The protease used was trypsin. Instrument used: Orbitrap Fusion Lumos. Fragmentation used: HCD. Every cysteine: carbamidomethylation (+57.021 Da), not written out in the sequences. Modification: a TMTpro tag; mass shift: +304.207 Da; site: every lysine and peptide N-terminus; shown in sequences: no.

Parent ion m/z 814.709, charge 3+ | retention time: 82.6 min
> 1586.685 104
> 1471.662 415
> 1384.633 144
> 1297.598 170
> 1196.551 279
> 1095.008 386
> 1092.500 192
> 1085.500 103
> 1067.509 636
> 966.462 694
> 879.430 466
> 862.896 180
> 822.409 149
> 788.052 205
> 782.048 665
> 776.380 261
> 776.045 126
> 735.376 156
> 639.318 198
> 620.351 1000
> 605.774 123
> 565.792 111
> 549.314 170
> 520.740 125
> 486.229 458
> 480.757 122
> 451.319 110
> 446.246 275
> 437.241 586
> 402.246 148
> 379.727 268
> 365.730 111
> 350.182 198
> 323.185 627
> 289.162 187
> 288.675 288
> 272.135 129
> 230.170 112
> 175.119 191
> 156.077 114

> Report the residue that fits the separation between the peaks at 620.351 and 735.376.
The two peaks differ by 115.025; this matches aspartate (D), residue mass 115.027.

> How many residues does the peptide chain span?
20 amino acid residues.

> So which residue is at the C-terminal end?
Arginine, written R.

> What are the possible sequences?
* RDS(+79.97)LDSSTETSGSDAFLGGR - 99%

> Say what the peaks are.
175.12 = y1; 272.14 = y3-NH3; 288.68 = b2(2+); 289.16 = y3; 323.19 = b3-H3PO4(2+); 379.73 = b4-H3PO4(2+); 402.25 = y4; 437.24 = b5-H3PO4(2+); 480.76 = b6-H3PO4(2+); 486.23 = b5(2+); 520.74 = b6-H2O(2+); 549.31 = y5; 620.35 = y6; 639.32 = b9-H3PO4(2+); 735.38 = y7; 782.05 = precursor-H3PO4(3+); 822.41 = y8; 862.90 = b14-H3PO4(2+); 879.43 = y9; 966.46 = y10; 1067.51 = y11; 1196.55 = y12; 1297.60 = y13; 1384.63 = y14; 1471.66 = y15; 1586.69 = y16

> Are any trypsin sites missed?
The count is 1, after R1.

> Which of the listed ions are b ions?
b2 and b5.

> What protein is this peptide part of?
TBC1 domain family, member 30 (Tbc1d30, A0A1W2P853), residues 41 to 60.

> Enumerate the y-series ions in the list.
y1, y3, y4, y5, y6, y7, y8, y9, y10, y11, y12, y13, y14, y15 and y16.